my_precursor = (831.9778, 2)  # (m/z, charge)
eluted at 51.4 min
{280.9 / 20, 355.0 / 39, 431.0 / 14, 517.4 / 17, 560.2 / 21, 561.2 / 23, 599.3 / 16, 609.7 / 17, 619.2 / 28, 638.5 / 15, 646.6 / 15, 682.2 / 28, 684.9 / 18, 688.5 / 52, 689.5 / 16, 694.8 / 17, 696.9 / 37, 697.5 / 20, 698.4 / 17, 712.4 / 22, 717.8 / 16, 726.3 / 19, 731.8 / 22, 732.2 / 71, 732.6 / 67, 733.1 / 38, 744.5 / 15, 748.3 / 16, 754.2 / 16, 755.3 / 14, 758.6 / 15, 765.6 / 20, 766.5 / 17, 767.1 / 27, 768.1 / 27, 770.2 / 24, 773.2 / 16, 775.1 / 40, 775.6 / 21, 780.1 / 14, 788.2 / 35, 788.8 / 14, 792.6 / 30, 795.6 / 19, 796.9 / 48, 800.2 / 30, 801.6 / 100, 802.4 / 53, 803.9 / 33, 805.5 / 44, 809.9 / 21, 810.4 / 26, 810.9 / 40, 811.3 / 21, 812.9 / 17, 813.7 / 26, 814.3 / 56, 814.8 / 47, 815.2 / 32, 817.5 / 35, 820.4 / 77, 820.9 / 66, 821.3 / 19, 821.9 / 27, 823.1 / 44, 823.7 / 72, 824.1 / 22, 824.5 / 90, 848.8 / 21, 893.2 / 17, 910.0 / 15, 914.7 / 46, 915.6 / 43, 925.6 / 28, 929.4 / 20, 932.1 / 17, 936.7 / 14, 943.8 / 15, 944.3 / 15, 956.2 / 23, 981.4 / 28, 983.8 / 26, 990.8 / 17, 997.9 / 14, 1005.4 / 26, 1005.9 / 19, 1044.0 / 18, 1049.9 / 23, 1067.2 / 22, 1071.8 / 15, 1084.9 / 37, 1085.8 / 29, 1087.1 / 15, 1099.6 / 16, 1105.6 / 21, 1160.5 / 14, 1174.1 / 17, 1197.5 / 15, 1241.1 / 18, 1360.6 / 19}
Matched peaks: 688.5 (y6), 689.5 (y6 M+1), 732.2 (y14^2), 788.8 (y15^2), 801.6 (y7), 802.4 (y7 M+1), 823.1 (precursor-H2O^2), 914.7 (y8), 1084.9 (y10)
Possible peptides:
- SISSGFGILLKEQGVK (prob. 0.99)
Mods: none; Formula: C75H127N19O23; Mass error: +3.5 ppm; Matched intensity: 16%; Bonds covered: 6 of 15; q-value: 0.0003; Protein: Mitochondrial phosphate carrier protein 3, mitochondrial (MPT3, Q9FMU6); Protein positions: 115-130; Organism: Arabidopsis thaliana

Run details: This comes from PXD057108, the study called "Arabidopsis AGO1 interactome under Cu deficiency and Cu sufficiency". Sample: Arabidopsis thaliana. The sample: strain: Col-0; material: seedlings; time: 12 days growth; extract: Strep-Tactin affinity purification of TST-AGO1 complexes. Protein cleavage by trypsin. Note that the data were acquired on Orbitrap Fusion with CID fragmentation. MS2 resolution: low (0.5 m/z tolerance).